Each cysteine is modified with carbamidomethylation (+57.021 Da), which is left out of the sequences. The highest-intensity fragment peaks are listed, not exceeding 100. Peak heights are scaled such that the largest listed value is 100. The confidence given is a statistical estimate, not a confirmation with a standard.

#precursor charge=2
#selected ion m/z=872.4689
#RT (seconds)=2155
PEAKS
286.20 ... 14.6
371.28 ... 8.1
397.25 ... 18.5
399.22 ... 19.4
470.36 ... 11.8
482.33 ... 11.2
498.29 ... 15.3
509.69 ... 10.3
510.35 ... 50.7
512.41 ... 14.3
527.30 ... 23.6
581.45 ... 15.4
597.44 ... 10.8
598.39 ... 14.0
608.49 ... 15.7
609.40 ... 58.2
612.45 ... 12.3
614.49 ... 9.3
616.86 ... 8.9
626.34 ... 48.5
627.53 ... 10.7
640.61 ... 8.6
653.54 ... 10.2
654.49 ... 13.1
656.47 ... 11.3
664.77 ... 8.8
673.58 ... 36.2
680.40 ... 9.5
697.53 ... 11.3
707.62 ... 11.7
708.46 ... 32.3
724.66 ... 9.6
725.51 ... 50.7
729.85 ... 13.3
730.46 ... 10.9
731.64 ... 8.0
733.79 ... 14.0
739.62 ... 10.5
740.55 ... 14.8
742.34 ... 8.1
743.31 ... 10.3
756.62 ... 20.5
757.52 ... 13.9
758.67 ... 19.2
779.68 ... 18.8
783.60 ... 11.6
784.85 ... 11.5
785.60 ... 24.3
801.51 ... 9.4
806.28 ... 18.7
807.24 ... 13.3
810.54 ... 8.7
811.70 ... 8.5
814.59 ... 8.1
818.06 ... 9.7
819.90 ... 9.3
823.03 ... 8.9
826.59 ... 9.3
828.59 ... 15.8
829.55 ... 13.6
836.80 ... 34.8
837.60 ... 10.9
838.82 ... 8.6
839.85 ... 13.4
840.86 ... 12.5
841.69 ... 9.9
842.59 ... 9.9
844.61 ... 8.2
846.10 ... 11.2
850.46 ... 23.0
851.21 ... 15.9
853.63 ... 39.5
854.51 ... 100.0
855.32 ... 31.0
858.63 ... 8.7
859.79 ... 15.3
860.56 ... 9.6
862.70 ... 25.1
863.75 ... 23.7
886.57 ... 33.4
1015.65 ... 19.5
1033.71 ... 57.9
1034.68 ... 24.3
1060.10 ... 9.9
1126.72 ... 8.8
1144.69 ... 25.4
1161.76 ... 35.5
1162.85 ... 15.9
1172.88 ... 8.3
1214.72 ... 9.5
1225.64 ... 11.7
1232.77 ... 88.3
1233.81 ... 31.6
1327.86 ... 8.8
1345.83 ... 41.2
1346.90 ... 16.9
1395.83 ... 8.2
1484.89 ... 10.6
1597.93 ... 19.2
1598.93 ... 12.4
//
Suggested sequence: GEVIIAQFTEHTSAIK
ID confidence: 99%
Mods: none; Chemical formula: C78H126N20O25; Precursor mass error: +1.7 ppm; Backbone bonds with an ion: 11 of 15; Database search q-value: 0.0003; Measured neutral mass: 1742.923 Da
Annotation:
286.20  b3
371.28  a4
399.22  b4
512.41  b5
581.45  y10^2+
656.47  y6
673.58  y12^2+
779.68  y14^2+
785.60  y7
858.63  b8
886.57  y8
1015.65  y9-H2O
1033.71  y9
1034.68  y9 iso1
1144.69  y10-NH3
1161.76  y10
1162.85  y10 iso1
1214.72  y11-H2O
1232.77  y11
1233.81  y11 iso1
1327.86  y12-H2O
1345.83  y12
1346.90  y12 iso1
1395.83  b13-H2O
1484.89  b14
1597.93  b15
1598.93  b15 iso1

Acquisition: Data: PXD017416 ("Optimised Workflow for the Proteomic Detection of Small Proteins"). The sample material stems from Bacillus subtilis subsp. subtilis str. 168. enzyme=trypsin. These are CID spectra. Fragment m/z values are accurate only to about 0.5.